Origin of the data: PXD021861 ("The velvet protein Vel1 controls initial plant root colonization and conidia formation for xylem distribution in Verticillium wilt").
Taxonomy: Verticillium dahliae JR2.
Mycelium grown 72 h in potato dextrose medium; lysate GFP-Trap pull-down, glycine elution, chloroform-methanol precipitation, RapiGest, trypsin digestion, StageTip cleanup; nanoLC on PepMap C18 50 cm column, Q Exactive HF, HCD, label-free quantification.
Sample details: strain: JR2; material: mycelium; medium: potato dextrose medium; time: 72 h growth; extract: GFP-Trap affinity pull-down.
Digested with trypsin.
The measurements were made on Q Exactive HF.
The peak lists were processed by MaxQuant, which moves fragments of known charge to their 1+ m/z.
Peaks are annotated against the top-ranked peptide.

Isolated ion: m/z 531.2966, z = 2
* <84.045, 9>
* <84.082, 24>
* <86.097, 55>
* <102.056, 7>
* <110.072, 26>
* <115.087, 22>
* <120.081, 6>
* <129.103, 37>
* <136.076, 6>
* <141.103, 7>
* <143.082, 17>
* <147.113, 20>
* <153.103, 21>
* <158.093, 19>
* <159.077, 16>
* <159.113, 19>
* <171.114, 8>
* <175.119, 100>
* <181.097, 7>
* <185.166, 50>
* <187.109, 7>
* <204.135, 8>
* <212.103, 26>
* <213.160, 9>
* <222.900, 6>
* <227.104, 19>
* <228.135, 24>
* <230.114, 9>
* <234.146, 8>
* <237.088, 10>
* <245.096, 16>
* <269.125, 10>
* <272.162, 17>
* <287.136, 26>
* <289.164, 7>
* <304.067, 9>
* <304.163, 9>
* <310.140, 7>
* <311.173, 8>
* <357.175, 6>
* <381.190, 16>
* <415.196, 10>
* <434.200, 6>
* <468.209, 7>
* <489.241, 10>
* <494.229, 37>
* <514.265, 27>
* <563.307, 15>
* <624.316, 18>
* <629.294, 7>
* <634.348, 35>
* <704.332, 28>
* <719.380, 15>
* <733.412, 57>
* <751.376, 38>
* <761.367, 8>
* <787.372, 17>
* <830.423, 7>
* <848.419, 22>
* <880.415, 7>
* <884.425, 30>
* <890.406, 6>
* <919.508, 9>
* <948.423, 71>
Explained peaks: y1 at 147.113 | y5 at 563.307 | y6 at 634.348 | y7 at 733.412 | y9 at 919.508 | b2 at 143.082 | b3 at 230.114 | y1-H2O at 129.103 | b3-H2O at 212.103 | b4-H2O at 311.173 | a2 at 115.087 | imm. E-H2O at 84.045 | imm. K-NH3 at 84.082 | imm. E at 102.056
Peptide: AASVVATSEVK
Chance of being right: 99%
Formula: C45H80N12O17
Calculated monoisotopic mass: 1060.5764 Da
Explained intensity: 24%
Cleavages seen: 6 of 10
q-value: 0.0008
Measured neutral mass: 1060.579 Da
Residues whose order the peaks leave open: T7-V10